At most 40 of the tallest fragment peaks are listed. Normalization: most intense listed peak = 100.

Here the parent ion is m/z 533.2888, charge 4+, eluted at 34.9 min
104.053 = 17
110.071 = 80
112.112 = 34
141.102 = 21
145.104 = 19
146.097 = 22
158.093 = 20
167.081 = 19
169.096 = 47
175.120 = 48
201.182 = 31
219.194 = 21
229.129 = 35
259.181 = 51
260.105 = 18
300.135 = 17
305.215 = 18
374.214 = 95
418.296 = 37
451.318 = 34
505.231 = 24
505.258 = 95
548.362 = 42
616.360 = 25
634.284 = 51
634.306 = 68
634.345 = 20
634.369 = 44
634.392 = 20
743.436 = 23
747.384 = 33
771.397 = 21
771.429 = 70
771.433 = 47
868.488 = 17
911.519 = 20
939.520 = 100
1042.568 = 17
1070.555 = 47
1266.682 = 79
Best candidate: [iTRAQ8plex]-LDTHPAMITVLEMGAAR
Confidence in the match: almost certain
Runners-up: none in contention
PTMs: an iTRAQ 8-plex tag on the N-terminus | Molecular formula: C85[13C]7H156N25[15N]O27S2 | Calculated monoisotopic mass: 2129.1280 Da | Precursor mass error: -0.9 ppm | Intensity explained: 70% | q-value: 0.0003 | Measured neutral mass: 2129.126 Da | Order not fixed by the main ion series: D2-T3, I8-V10, G14-A16
Peak assignments:
104.053 = 17 <imm(M)>
110.071 = 80 <imm(H)>
112.112 = 34 <n/a>
141.102 = 21 <internal PA-28>
145.104 = 19 <n/a>
146.097 = 22 <n/a>
158.093 = 20 <y1-17>
167.081 = 19 <n/a>
169.096 = 47 <internal PA>
175.120 = 48 <y1>
201.182 = 31 <n/a>
219.194 = 21 <n/a>
229.129 = 35 <y2-17>
259.181 = 51 <n/a>
260.105 = 18 <internal MGA>
300.135 = 17 <internal PAM>
305.215 = 18 <cleaved tag>
374.214 = 95 <y4>
418.296 = 37 <b1>
451.318 = 34 <n/a>
505.231 = 24 <n/a>
505.258 = 95 <y5>
548.362 = 42 <n/a>
616.360 = 25 <b3-18>
634.284 = 51 <n/a>
634.306 = 68 <y6>
634.345 = 20 <n/a>
634.369 = 44 <b3>
634.392 = 20 <n/a>
743.436 = 23 <a4>
747.384 = 33 <y7>
771.397 = 21 <n/a>
771.429 = 70 <b4>
771.433 = 47 <n/a>
868.488 = 17 <b5>
911.519 = 20 <a6>
939.520 = 100 <b6>
1042.568 = 17 <y10-18>
1070.555 = 47 <b7>
1266.682 = 79 <b9-18>

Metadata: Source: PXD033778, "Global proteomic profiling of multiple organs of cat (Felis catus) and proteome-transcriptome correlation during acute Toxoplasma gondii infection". The sample was obtained from Felis catus. Recorded for this sample: time: 7 days post-infection. Digest: trypsin. MS instrument: TripleTOF 5600.